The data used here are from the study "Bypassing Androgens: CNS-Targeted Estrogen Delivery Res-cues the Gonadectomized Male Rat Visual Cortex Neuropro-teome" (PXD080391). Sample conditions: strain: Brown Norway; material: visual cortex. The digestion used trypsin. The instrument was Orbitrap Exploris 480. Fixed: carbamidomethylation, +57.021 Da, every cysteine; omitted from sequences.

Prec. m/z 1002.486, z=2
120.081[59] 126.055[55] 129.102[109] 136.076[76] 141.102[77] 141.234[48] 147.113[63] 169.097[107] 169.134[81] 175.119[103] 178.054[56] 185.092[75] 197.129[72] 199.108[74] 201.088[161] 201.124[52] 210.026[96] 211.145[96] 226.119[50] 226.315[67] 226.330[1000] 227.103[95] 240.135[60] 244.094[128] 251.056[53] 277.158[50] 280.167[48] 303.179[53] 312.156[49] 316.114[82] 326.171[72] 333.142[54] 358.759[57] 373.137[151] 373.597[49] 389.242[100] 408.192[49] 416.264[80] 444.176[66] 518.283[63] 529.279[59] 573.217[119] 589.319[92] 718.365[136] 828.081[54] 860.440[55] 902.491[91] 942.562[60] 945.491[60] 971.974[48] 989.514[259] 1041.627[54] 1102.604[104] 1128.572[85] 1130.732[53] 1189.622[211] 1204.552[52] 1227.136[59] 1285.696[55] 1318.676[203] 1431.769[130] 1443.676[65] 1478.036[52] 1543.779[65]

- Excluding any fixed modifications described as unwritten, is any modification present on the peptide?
  No, none to report.

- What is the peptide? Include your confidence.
  AEDQELESLSAIEAELEK - firm

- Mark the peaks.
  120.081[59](?) 126.055[55](?) 129.102[109](y1-18) 136.076[76](?) 141.102[77](?) 141.234[48](?) 147.113[63](y1) 169.097[107](?) 169.134[81](?) 175.119[103](?) 178.054[56](?) 185.092[75](?) 197.129[72](?) 199.108[74](?) 201.088[161](b2) 201.124[52](?) 210.026[96](?) 211.145[96](?) 226.119[50](?) 226.315[67](?) 226.330[1000](?) 227.103[95](?) 240.135[60](?) 244.094[128](?) 251.056[53](?) 277.158[50](?) 280.167[48](?) 303.179[53](?) 312.156[49](?) 316.114[82](b3) 326.171[72](?) 333.142[54](?) 358.759[57](?) 373.137[151](int. EDQ) 373.597[49](?) 389.242[100](y3) 408.192[49](?) 416.264[80](?) 444.176[66](b4) 518.283[63](y4) 529.279[59](?) 573.217[119](b5) 589.319[92](y5) 718.365[136](y6) 828.081[54](?) 860.440[55](?) 902.491[91](y8) 942.562[60](?) 945.491[60](?) 971.974[48](?) 989.514[259](y9) 1041.627[54](?) 1102.604[104](y10) 1128.572[85](?) 1130.732[53](?) 1189.622[211](y11) 1204.552[52](?) 1227.136[59](?) 1285.696[55](?) 1318.676[203](y12) 1431.769[130](y13) 1443.676[65](?) 1478.036[52](?) 1543.779[65](y14-17)

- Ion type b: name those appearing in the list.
  b2, b3, b4 and b5.